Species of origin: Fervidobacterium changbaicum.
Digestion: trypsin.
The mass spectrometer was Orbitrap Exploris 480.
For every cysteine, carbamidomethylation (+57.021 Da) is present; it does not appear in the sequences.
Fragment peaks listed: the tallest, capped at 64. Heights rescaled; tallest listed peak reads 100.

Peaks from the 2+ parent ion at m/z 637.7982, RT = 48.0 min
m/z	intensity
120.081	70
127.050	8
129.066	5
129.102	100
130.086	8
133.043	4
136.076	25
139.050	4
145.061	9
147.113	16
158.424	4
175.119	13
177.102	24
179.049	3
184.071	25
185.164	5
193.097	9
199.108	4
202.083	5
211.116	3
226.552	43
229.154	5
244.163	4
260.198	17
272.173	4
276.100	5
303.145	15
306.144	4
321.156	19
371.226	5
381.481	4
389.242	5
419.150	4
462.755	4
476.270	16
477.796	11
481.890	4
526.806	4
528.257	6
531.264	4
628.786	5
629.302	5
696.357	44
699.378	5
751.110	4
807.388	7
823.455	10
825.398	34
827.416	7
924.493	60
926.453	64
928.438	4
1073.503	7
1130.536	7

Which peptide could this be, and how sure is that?
GSGFTEGYSELK (very high, 99%)

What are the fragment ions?
120.081 = imm. F | 127.050 = b2-H2O | 129.102 = y1-H2O | 130.086 = y1-NH3 | 136.076 = imm. Y | 145.061 = b2 | 147.113 = y1 | 184.071 = b3-H2O | 202.083 = b3 | 260.198 = y2 | 306.144 = internal-GFT | 371.226 = y3-H2O | 389.242 = y3 | 476.270 = y4 | 528.257 = y9-H2O++ | 628.786 = parent-H2O++ | 696.357 = y6 | 807.388 = y7-H2O | 825.398 = y7 | 926.453 = y8 | 1073.503 = y9 | 1130.536 = y10